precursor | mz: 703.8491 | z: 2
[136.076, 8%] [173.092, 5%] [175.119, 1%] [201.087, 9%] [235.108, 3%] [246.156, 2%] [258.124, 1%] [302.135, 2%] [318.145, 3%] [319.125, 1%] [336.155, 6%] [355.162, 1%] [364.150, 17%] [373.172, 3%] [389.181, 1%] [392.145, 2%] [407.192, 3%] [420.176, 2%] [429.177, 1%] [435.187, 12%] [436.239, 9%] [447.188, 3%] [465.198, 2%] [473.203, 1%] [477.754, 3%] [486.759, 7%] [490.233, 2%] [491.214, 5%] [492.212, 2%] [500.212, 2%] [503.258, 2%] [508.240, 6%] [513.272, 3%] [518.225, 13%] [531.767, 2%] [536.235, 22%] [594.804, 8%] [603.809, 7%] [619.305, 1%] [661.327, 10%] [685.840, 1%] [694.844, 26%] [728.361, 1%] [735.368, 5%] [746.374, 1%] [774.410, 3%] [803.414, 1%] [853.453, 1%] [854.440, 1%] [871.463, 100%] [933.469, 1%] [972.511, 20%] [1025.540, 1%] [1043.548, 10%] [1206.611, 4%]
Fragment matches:
175.119: y1 +R
246.156: y2 +A
503.258: y4 +QE
661.327: y6 +GT
774.410: y7 +L
871.463: y8 +P
436.239: y8++
972.511: y9 +T
486.759: y9++
1043.548: y10 +A
1206.611: y11 +Y
603.809: y11++
201.087: b2 +AE
364.150: b3 +Y
435.187: b4 +A
536.235: b5 +T
746.374: b7 +PL
853.453: y8-H2O
854.440: y8-NH3
477.754: y9-H2O++
1025.540: y10-H2O
513.272: y10-H2O++
594.804: y11-H2O++
518.225: b5-H2O
728.361: b7-H2O
173.092: a2
336.155: a3
407.192: a4
508.240: a5
694.844: prec-H2O++
235.108: internal YA
465.198: internal EYAT
136.076: Y immonium
Top candidate: AEYATPLGTQEAR
Estimated confidence: very high
Other contenders: nothing close
Molecular formula: C60H95N17O22 | Theoretical neutral mass: 1405.6838 Da | Precursor mass error: -0.1 ppm | Share of listed intensity explained: 89% | Cleavages seen: 9 of 12

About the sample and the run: Recorded for this sample: run type: standard. Spectra were acquired by HCD fragmentation. Material: synthetic peptides.